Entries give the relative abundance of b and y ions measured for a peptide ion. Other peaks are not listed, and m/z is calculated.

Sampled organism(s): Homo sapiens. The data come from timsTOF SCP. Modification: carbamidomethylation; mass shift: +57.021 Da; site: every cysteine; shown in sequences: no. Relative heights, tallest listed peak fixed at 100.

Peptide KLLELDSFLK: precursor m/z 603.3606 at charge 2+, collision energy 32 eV
[
{242.186, 78} (b2+)
{260.197, 69} (y2+)
{355.270, 90} (b3+)
{407.265, 54} (y3+)
{484.313, 81} (b4+)
{494.297, 49} (y4+)
{597.397, 100} (b5+)
{609.324, 89} (y5+)
{712.424, 47} (b6+)
{722.408, 68} (y6+)
{799.456, 38} (b7+)
{851.451, 40} (y7+)
{946.524, 60} (b8+)
{964.535, 27} (y8+)
{1059.609, 41} (b9+)
{1077.619, 38} (y9+)
]

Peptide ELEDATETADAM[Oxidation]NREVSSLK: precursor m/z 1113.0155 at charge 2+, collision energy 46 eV
[
{347.229, 62} (y3+)
{434.261, 100} (y4+)
{533.329, 84} (y5+)
{558.241, 96} (b5+)
{818.473, 93} (y7+)
{1265.615, 8} (y11+)
]

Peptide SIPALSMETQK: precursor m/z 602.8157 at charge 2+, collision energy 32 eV
[
{369.213, 52} (b4+)
{376.219, 54} (y3+)
{505.262, 98} (y4+)
{636.302, 97} (y5+)
{723.334, 100} (y6+)
{836.418, 61} (y7+)
{907.455, 54} (y8+)
{1004.508, 68} (y9+)
]

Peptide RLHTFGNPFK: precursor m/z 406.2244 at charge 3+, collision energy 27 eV
[
{294.181, 59} (y2+)
{391.234, 79} (y3+)
{407.251, 37} (b3+)
{505.277, 43} (y4+)
{562.298, 100} (y5+)
{810.414, 65} (y7+)
{826.432, 60} (b7+)
]

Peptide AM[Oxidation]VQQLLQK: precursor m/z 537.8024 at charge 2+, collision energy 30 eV
[
{275.171, 83} (y2+)
{318.148, 67} (b3+)
{388.255, 74} (y3+)
{501.340, 79} (y4+)
{574.265, 74} (b5+)
{629.398, 100} (y5+)
{687.349, 50} (b6+)
{757.457, 55} (y6+)
{856.525, 83} (y7+)
{1003.560, 73} (y8+)
]

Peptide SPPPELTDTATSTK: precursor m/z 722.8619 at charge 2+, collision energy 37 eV
[
{507.277, 34} (y5+)
{608.325, 8} (y6+)
{621.324, 50} (b6+)
{722.372, 71} (b7+)
{723.352, 100} (y7+)
{824.400, 42} (y8+)
{837.399, 66} (b8+)
{937.484, 8} (y9+)
{1009.484, 21} (b10+)
{1066.526, 22} (y10+)
{1163.579, 31} (y11+)
{1260.632, 39} (y12+)
]